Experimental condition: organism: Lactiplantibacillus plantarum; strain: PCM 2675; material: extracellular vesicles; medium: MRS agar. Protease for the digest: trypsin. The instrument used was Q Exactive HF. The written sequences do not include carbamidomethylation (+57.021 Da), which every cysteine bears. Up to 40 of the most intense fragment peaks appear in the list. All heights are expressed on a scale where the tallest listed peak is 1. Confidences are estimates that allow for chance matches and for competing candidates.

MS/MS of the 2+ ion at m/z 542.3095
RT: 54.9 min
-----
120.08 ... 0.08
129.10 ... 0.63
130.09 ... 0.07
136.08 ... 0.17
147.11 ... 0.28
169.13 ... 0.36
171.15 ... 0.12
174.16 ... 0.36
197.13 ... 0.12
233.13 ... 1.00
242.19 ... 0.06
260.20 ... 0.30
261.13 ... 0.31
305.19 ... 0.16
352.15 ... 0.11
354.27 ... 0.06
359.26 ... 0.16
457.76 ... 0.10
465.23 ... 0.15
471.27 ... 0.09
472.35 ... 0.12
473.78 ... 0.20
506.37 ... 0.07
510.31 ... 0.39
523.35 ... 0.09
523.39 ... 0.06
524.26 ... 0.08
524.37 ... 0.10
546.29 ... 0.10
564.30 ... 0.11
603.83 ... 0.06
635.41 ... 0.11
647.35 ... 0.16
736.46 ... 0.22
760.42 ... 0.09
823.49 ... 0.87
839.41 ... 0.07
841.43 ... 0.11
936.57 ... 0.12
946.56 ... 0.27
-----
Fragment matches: 147.11 (y1 +K), 260.20 (y2 +L), 359.26 (y3 +V), 472.35 (y4 +L), 635.41 (y5 +Y), 736.46 (y6 +T), 823.49 (y7 +S), 936.57 (y8 +L), 261.13 (b2 +M(+15.99)L), 129.10 (y1-H2O), 130.09 (y1-NH3), 242.19 (y2-H2O), 197.13 (b2-CH4SO), 760.42 (b7-CH4SO), 233.13 (a2), 510.31 (prec-CH4SO++), 352.15 (internal STY), 465.23 (internal LSTY), 136.08 (Y immonium)
Candidate sequences:
#1 M(+15.99)LSTYLVLK - very strong
Modified residues: oxidation on M1; Molecular formula: C50H86N10O14S; Monoisotopic mass: 1082.6046 Da; Precursor mass error: -0.1 ppm; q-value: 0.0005; Protein match: serine-type D-Ala-D-Ala carboxypeptidase (JH395_02275, A0A0M4RSV1); Residues: 75-83